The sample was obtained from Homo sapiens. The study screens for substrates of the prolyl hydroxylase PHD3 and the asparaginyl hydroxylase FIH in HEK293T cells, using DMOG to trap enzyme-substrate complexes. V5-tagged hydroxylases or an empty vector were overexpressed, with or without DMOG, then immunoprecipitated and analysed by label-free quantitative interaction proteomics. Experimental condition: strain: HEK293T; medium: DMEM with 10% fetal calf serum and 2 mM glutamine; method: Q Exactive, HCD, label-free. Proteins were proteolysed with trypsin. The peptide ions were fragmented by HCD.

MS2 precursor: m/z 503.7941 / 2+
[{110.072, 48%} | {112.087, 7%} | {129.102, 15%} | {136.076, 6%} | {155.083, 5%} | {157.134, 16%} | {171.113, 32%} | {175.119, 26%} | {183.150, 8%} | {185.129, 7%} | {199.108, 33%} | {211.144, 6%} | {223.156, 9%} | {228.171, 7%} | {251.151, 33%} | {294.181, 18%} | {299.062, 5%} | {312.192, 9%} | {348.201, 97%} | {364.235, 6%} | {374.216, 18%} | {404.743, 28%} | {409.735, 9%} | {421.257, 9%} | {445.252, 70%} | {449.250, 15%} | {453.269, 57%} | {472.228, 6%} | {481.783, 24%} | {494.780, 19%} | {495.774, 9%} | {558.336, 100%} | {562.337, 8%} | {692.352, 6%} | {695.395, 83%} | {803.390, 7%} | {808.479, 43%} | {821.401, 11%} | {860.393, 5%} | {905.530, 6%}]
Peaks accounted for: y_1 = 175.119; y_3 = 374.216; y_4 = 445.252; y_5 = 558.336; y_6 = 695.395; y_6^2 = 348.201; y_7 = 808.479; y_7^2 = 404.743; y_8 = 905.530; y_8^2 = 453.269; b_2 = 199.108; b_3 = 312.192; b_4 = 449.250; b_5 = 562.337; b_3-H2O = 294.181; a_2 = 171.113; a_4 = 421.257; LA-CO internal = 157.134; PL-CO internal = 183.150; LA internal = 185.129; PL internal = 211.144; LH-CO internal = 223.156; LH internal = 251.151; LHL internal = 364.235; imm H = 110.072; imm R-NH3 = 112.087
Putative peptide: TPLHLAAQR (almost certain)
Modifications: none
Monoisotopic mass: 1005.5720 Da
Protein match: Receptor-interacting serine/threonine-protein kinase 4 (RIPK4, P57078)
Organism: Homo sapiens
Neutral mass: 1005.574 Da